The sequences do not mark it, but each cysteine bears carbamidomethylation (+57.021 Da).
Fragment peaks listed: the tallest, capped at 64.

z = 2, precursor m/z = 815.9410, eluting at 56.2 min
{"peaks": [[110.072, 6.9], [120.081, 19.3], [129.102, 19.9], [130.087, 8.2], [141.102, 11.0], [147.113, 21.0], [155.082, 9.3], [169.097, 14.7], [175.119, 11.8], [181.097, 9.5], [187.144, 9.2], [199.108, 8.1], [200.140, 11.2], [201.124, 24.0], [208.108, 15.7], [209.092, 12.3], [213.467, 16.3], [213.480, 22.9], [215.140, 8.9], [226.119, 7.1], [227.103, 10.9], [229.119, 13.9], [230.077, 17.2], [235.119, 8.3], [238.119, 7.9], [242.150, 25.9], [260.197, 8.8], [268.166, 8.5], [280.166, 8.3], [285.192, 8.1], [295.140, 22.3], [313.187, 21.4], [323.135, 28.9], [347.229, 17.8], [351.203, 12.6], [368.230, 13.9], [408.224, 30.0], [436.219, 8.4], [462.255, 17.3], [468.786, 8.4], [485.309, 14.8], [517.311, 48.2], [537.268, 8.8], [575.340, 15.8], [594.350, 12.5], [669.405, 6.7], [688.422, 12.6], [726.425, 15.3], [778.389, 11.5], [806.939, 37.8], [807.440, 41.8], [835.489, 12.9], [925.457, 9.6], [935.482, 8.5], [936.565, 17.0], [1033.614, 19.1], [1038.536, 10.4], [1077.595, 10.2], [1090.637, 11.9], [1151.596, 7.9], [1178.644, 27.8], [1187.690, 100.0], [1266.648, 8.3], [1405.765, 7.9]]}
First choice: QPGGITNQFLLDSLK
Chance of being right: 99%
PTMs: none | Calculated monoisotopic mass: 1629.8726 Da | Bonds covered: 10 of 14 | Taxon: Homo sapiens | Measured neutral mass: 1629.867 Da
Explained peaks: 147.113 = y1, 260.197 = y2, 347.229 = y3, 462.255 = y4, 575.340 = y5, 688.422 = y6, 835.489 = y7, 1077.595 = y9, 1178.644 = y10, 1405.765 = y13, 226.119 = b2, 129.102 = y1-H2O, 130.087 = y1-NH3, 208.108 = b2-H2O, 209.092 = b2-NH3, 323.135 = b4-NH3, 436.219 = b5-NH3, 537.268 = b6-NH3, 778.389 = b8-H2O, 925.457 = b9-H2O, 1038.536 = b10-H2O, 1266.648 = b12-H2O, 806.939 = prec-H2O²⁺, 120.081 = Imm-F, 807.440 = prec-H2O²⁺ iso1

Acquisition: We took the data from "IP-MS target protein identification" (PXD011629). Digestion: trypsin. Fragmentation: HCD.